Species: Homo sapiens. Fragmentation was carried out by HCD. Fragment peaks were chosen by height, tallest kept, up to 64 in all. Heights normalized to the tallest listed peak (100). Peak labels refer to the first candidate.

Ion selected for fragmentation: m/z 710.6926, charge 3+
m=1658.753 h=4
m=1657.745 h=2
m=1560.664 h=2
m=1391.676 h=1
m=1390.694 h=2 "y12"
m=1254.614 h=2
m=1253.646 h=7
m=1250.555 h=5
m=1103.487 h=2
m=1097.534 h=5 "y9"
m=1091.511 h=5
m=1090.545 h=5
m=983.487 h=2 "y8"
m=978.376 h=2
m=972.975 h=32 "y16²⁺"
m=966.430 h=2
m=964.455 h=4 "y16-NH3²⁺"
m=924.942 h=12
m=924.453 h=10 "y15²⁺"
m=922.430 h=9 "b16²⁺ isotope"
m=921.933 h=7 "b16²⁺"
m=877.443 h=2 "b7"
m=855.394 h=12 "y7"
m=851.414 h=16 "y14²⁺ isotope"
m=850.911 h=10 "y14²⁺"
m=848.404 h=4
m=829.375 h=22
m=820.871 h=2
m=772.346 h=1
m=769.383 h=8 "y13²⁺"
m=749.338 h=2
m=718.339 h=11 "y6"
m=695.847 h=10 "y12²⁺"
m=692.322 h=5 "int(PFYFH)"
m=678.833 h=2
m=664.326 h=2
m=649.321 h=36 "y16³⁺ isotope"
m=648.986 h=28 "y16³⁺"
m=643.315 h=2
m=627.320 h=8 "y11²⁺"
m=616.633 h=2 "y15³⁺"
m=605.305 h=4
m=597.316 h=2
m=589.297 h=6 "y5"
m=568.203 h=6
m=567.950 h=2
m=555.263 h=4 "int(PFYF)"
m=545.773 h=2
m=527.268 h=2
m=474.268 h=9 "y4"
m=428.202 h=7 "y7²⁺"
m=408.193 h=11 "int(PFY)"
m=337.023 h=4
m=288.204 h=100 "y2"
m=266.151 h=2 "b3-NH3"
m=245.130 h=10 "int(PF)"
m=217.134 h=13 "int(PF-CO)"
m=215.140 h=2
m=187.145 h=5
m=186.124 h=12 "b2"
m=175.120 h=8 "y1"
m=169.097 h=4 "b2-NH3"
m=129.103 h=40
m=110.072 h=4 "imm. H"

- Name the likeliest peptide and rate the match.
  GKPFYFHGVNKHEDADIR [0.99]